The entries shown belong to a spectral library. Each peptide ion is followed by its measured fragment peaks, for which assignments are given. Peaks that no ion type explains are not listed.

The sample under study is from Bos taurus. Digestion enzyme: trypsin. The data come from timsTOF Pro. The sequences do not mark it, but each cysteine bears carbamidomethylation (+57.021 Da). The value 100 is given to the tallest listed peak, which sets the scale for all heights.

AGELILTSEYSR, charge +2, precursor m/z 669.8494
258.109 [20] "b3"
343.194 [12] "a4"
371.190 [47] "b4"
425.210 [5] "y3"
428.211 [5] "y7 2+"
484.277 [17] "b5"
554.250 [13] "y4"
597.356 [4] "b6"
641.286 [50] "y5"
680.396 [7] "b7-H2O"
742.332 [94] "y6"
855.416 [100] "y7"
968.500 [51] "y8"
1081.590 [15] "y9"
Confidence: secure

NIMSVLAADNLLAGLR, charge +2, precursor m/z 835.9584
228.134 [19] "b2"
331.181 [15] "a3"
345.224 [28] "y3"
359.171 [33] "b3"
416.255 [27] "y4"
428.193 [25] "b4-H2O"
527.256 [40] "b5-H2O"
529.341 [41] "y5"
545.266 [41] "b5"
642.426 [24] "y6"
942.533 [100] "y9"
1013.561 [39] "y10"
1126.660 [94] "y11"
1312.766 [28] "y13"
Confidence: secure

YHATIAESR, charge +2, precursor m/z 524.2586
262.146 [6] "y2"
301.127 [28] "b2"
354.151 [4] "b3-H2O"
372.163 [4] "b3"
442.734 [10] "y8 2+"
445.200 [3] "y4-NH3"
515.742 [6] "precursor-NH3 2+"
568.284 [6] "b5-H2O"
575.310 [11] "y5"
657.335 [3] "b6"
659.336 [7] "y6-NH3"
676.357 [54] "y6"
729.389 [7] "y7-H2O"
747.394 [100] "y7"
Confidence: secure